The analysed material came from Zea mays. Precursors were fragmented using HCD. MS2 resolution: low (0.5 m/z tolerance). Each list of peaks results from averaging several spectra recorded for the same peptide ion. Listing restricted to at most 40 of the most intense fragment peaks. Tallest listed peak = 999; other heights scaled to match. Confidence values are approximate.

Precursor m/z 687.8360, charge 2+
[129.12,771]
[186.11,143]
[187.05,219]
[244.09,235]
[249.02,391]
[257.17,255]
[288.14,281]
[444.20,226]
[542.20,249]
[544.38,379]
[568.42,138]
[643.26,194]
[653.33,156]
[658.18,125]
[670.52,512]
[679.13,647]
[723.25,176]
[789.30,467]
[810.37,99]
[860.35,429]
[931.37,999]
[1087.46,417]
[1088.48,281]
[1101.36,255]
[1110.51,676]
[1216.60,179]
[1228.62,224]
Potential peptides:
1. SAEGVAAHFDDKK [confident]
PTMs: none
Backbone bonds with an ion: 7 of 12
Order not fixed by the main ion series: S1-A2, G4-V5, F9-K12
Peak annotations: y1-H2O (129.12), y2-H2O (257.17), b3 (288.14), b5 (444.20), y10^2+ (544.38), p-H2O^2+ (679.13), b8 (723.25), y6 (789.30), y7 (860.35), y8 (931.37), y10 (1087.46), y10 isotope (1088.48), y11 (1216.60), b12 (1228.62)